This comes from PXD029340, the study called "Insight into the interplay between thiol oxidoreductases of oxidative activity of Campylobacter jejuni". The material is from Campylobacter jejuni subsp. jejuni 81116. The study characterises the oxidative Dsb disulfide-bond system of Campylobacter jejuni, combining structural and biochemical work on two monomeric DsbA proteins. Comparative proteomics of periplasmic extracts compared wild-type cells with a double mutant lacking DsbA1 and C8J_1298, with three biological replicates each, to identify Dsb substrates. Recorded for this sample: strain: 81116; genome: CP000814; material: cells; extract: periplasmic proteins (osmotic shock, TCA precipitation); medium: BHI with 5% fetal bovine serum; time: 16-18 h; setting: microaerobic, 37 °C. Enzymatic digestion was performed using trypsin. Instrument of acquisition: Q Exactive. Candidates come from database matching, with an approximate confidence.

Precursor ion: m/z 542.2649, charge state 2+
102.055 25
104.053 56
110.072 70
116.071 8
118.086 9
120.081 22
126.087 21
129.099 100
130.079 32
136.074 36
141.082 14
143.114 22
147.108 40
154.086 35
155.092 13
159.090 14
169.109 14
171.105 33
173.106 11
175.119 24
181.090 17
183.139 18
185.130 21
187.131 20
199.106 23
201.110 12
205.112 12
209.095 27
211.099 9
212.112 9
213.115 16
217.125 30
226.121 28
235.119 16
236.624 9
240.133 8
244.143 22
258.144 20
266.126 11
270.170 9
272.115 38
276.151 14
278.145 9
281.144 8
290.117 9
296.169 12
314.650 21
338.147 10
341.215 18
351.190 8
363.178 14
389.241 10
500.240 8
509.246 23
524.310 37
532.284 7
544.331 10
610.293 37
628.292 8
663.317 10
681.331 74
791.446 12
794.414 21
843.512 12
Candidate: GTMIATGGYGR
How sure: secure, 99%
Monoisotopic mass: 1082.5179 Da
Precursor error: -2.4 ppm
Matched intensity: 21%
Measured neutral mass: 1082.515 Da
Order taken from the database: G1-M3, G7-G10
Labelled peaks:
681.331  y7+
104.053  imm(M)
610.293  y6+
136.074  imm(Y)
175.119  y1+
509.246  y5+
794.414  y8+
663.317  y7-H2O+
290.117  b3+